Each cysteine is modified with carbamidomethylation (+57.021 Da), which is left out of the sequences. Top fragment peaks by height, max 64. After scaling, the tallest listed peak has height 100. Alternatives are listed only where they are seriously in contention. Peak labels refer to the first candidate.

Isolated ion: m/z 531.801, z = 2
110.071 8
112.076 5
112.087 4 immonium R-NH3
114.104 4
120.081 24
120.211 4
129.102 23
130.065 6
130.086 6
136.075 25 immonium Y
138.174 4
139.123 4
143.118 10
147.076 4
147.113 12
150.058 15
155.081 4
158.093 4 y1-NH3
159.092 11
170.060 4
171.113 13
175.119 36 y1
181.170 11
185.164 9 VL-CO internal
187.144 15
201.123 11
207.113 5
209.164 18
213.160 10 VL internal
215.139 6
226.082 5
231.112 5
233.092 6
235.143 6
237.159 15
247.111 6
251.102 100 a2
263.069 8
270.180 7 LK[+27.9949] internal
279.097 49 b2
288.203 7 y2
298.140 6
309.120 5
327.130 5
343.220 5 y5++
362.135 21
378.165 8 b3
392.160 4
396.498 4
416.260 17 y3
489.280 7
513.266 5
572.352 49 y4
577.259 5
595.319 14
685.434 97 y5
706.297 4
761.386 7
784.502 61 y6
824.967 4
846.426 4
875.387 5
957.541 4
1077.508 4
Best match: DYVLK[+27.9949]QIR (prob. 90%)
PTMs: formylation on K5; Chemical formula: C48H79N13O14; Calculated mass: 1061.5869 Da; Cleavages seen: 6 of 7; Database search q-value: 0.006; Source protein: Acetyl-CoA carboxylase 1 (ACACA, Q13085); Position in protein: 2298-2305; Taxon: Homo sapiens; Neutral mass: 1061.587 Da; Residues the ladder does not order: D1-Y2

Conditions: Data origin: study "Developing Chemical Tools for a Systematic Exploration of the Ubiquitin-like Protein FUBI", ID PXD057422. Biological source: Homo sapiens. The sample: strain: HEK293T; material: cell lysate pulldown; extract: neutravidin affinity pulldown. Protease used: trypsin. Instrument = Orbitrap Exploris 480. Note that fragments of known charge are reported as if singly charged.